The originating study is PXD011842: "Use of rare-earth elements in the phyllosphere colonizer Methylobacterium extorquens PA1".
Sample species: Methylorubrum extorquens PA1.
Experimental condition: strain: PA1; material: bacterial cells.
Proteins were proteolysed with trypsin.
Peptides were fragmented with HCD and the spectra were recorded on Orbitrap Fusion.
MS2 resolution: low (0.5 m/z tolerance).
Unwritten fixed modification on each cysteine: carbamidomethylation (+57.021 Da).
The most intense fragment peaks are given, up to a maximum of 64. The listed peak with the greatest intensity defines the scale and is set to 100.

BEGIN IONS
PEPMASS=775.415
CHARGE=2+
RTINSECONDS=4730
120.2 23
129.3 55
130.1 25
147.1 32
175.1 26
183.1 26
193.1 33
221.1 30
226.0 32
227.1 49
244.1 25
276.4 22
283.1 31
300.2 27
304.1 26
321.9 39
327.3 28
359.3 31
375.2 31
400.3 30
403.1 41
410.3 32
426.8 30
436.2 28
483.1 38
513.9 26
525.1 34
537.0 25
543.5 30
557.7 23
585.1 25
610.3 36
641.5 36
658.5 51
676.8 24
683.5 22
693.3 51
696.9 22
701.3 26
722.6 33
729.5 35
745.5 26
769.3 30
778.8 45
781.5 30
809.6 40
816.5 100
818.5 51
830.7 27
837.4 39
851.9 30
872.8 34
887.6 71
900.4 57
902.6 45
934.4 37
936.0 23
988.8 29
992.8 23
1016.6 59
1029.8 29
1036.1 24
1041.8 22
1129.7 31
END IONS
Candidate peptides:
1. GYTVLEAASGIEALR, near certain
Molecular formula: C68H112N18O23; Monoisotopic mass: 1548.8148 Da; Matched intensity: 21%; Bonds covered: 9 of 14; Measured neutral mass: 1548.815 Da; Order not shown by the fragments: G1-Y2, T3-V4, G10-E12, A13-L14
Identified fragments: y1+ = 175.1; y3+ = 359.3; y6+ = 658.5; y7+ = 745.5; y8+ = 816.5; y9+ = 887.6; y10+ = 1016.6; y11+ = 1129.7; b2+ = 221.1; a2+ = 193.1